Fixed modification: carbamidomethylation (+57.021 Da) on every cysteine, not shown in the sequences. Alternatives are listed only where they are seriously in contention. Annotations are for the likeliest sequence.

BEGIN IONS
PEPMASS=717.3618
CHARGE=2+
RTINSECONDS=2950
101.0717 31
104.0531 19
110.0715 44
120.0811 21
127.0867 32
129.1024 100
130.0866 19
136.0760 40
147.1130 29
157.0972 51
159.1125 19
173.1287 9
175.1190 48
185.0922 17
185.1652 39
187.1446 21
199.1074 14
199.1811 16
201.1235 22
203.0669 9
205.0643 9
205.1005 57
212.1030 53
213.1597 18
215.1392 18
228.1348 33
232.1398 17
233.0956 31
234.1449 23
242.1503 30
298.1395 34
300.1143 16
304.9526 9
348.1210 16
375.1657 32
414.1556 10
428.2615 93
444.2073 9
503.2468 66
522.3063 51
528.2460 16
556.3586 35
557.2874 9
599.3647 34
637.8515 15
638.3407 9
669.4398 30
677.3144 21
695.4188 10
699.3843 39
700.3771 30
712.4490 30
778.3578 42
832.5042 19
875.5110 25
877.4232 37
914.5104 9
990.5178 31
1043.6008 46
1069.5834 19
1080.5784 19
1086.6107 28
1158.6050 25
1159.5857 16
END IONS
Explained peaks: y1 at 147.1130 | y2 at 234.1449 | y5 at 503.2468 | y7 at 677.3144 | y8 at 778.3578 | y9 at 877.4232 | y10 at 990.5178 | b2 at 203.0669 | b4 at 444.2073 | b5 at 557.2874 | y1-18 at 129.1024 | y1-17 at 130.0866 | b3-18 at 298.1395 | b6-18 at 638.3407 | Q immonium at 101.0717
Peptide: DSLQLVTSSPGDSK [99%]
PTMs: none | Elemental formula: C59H100N16O25 | Theoretical neutral mass: 1432.7046 Da | Mass error: +3.1 ppm | Bond coverage: 8 of 13 | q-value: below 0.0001 | Protein: protein kinase C (DPMN_157110, A0A9D4EHH7) | Residues: 334-347 | Taxon: Dreissena polymorpha

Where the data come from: Derived from Dreissena polymorpha. The peptides come from proteins digested with trypsin. Instrument of acquisition: Q Exactive.